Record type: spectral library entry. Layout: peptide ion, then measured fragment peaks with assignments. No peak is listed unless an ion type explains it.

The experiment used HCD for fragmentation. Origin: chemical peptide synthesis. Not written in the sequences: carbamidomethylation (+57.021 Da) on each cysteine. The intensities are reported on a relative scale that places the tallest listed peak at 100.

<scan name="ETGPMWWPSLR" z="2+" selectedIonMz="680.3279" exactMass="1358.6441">
<ms2>
  <pt mz="155.0803" intensity="9" annotation="GP internal"/>
  <pt mz="175.1183" intensity="13" annotation="y1"/>
  <pt mz="367.1605" intensity="15" annotation="b4-18"/>
  <pt mz="375.2322" intensity="7" annotation="y3"/>
  <pt mz="472.2863" intensity="100" annotation="y4"/>
  <pt mz="498.2011" intensity="12" annotation="b5-18"/>
  <pt mz="536.7704" intensity="9" annotation="y8(2+)"/>
  <pt mz="658.3667" intensity="93" annotation="y5"/>
  <pt mz="844.4449" intensity="67" annotation="y6"/>
  <pt mz="975.4946" intensity="15" annotation="y7"/>
  <pt mz="1072.5403" intensity="9" annotation="y8"/>
  <pt mz="1129.5605" intensity="20" annotation="y9"/>
</ms2>
</scan>
Estimated probability: 0.99